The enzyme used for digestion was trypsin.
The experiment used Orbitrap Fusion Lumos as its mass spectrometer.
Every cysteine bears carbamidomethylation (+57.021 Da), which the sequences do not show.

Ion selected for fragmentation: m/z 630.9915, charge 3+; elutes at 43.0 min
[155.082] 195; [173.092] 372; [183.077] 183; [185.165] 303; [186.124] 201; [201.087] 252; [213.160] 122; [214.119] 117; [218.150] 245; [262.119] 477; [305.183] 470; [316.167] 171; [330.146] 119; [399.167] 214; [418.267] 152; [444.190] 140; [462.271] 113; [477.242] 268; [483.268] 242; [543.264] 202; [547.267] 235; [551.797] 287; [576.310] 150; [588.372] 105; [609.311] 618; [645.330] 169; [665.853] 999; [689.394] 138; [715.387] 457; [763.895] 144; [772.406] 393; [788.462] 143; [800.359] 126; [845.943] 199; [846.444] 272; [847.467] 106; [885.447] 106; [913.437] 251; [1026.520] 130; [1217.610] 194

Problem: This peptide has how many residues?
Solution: Number of residues: 17.

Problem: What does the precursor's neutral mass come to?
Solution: Mass (neutral) 1889.953 Da, computed as (m/z − 1.00728) × 3.

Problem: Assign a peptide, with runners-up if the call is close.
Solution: EAFNVIDQDRDGIISAK, probability 99%

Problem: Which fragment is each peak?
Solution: 173.092 a2; 183.077 b2-H2O; 185.165 internal VI-CO; 186.124 internal NV-CO; 201.087 b2; 213.160 internal VI; 214.119 internal NV; 218.150 y2; 262.119 internal FN; 305.183 y3; 330.146 b3-H2O; 418.267 y4; 444.190 b4-H2O; 551.797 y10²⁺; 588.372 y6; 609.311 y11²⁺; 665.853 y12²⁺; 715.387 y13²⁺; 763.895 y14-NH3²⁺; 772.406 y14²⁺; 845.943 y15²⁺; 846.444 y15²⁺ iso1; 1217.610 y11

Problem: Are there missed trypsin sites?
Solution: Yes: after R10 (1 in all).

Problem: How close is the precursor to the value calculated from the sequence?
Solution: m/z calculated: 630.9900. Resulting error: +2.3 ppm.

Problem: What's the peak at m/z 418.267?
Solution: m/z 418.267 is labelled y4, which refers to the last 4 residues (ISAK), charge 1+.